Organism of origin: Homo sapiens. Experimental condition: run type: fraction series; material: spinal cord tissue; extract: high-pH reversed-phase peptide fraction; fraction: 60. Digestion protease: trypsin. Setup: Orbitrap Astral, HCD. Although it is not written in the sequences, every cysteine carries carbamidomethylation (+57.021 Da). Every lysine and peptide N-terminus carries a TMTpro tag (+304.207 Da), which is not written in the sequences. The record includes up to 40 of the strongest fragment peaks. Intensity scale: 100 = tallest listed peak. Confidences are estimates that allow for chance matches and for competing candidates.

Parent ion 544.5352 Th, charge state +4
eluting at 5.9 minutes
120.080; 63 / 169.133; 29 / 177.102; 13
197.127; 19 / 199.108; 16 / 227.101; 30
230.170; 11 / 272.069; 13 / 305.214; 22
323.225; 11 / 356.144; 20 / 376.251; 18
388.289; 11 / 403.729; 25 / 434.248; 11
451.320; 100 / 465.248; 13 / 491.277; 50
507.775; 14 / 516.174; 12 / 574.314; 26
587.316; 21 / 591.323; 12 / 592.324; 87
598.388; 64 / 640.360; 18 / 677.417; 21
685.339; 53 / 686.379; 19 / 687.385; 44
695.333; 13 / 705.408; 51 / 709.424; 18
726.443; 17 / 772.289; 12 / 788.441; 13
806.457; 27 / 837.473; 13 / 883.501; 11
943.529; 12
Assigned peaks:
y1: 451.32
b3: 592.32
y2: 598.39
immonium F: 120.08
y8 2+: 685.34
b4: 705.41
b2: 491.28
int. PE: 227.10
b5: 806.46
b3-H2O: 574.31
intact tag: 305.21
a4: 677.42
int. PEE: 356.14
y3-NH3: 709.42
b1: 376.25
y3: 726.44
int. TP: 199.11
y5 2+: 507.78
y4-NH3: 837.47
b5-H2O: 788.44
int. PEEC: 516.17
int. PEECQQ: 772.29
Proposed sequence: ADTLTPEECQQFK (prob. 0.99)
Chemical formula: C82[13C]14H153N19[15N]4O31S; Mass error: -2.6 ppm; Intensity explained: 71%; Bonds covered: 9 of 12; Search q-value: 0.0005; Protein match: Septin-7 (SEPTIN7, Q16181); Residues: 196-208; Protein's organism: Homo sapiens; Precursor neutral mass: 2174.112 Da